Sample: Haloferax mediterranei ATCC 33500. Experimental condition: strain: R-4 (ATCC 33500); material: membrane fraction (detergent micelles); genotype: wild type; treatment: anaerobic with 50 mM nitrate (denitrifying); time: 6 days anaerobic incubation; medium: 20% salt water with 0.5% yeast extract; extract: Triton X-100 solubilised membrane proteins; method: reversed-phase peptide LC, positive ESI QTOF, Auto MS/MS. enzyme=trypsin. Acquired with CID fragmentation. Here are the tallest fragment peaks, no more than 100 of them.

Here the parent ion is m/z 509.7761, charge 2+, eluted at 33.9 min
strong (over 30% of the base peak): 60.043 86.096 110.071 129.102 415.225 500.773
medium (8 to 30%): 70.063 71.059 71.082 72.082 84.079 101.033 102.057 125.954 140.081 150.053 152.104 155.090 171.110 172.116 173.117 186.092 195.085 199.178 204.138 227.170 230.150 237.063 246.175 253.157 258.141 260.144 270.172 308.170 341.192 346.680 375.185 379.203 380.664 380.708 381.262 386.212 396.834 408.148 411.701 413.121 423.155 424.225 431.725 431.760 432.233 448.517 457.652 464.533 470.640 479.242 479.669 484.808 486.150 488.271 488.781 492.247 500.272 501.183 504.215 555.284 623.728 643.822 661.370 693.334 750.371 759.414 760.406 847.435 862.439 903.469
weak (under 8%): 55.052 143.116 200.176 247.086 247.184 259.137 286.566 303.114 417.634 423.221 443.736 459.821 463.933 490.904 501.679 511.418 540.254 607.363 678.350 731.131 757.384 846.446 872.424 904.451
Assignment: GLVGHVDHGK
Match confidence: medium, 80%
Not ruled out: none
Explained peaks:
y2	204.14
y3	341.19
y5	555.28
y6^2	346.68
y7^2	375.19
b2	171.11
b7	678.35
b9	872.42
y1-H2O	129.10
a2	143.12
p-H2O^2	500.77
immonium V	72.08
immonium K-NH3	84.08
immonium L/I	86.10
immonium H	110.07